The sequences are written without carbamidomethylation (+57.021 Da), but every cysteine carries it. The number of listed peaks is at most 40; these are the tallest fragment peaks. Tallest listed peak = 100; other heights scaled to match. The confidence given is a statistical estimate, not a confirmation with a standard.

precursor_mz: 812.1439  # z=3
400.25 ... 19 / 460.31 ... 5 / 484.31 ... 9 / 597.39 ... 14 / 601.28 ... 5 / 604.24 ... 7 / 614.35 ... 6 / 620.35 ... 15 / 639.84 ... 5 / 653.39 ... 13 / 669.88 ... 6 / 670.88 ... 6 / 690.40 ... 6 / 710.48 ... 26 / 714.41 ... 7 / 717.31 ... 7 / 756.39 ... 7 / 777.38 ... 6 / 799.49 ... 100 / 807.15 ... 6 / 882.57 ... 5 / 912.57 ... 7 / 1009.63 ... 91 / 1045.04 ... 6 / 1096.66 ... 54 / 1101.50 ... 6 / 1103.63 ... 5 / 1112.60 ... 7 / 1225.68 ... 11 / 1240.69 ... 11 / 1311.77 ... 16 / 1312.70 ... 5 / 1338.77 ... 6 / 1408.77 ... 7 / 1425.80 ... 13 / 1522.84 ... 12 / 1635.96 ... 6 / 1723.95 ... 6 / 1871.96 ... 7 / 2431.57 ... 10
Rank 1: IKEILITAGGENVSPIPIETLVK - 0.90
PTMs: none; Elemental formula: C111H192N26O34; Theoretical neutral mass: 2433.4094 Da; Mass error: +0.2 ppm; Explained intensity: 72%; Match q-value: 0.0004; Protein match: Long-chain-fatty-acid--CoA ligase ACSBG2 (Acsbg2, Q2XU92); Location: 512-534; Organism: Mus musculus
Peak identities: [(460.31, "y4"), (799.49, "y7 +PIE"), (400.25, "y7++"), (912.57, "y8 +I"), (1009.63, "y9 +P"), (1096.66, "y10 +S"), (484.31, "b4"), (597.39, "b5 +L"), (710.48, "b6 +I"), (882.57, "b8 +TA"), (620.35, "b12++"), (1338.77, "b13 +V"), (669.88, "b13++"), (1425.80, "b14 +S"), (1522.84, "b15 +P"), (1635.96, "b16 +I"), (1408.77, "b14-NH3"), (653.39, "int. PIETLV")]

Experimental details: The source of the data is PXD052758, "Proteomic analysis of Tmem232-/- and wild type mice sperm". Organism of origin: Mus musculus. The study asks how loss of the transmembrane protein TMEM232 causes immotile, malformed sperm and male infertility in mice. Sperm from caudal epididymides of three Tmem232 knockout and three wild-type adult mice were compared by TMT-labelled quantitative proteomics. The sample: material: sperm from caudal epididymis; time: 8 weeks old; multiplexed genotypes: Tmem232 knockout and wild type. Protein digestion was performed with trypsin. What were the spectra measured on? timsTOF Pro. The software merged each recognised isotope cluster into one peak at charge 1.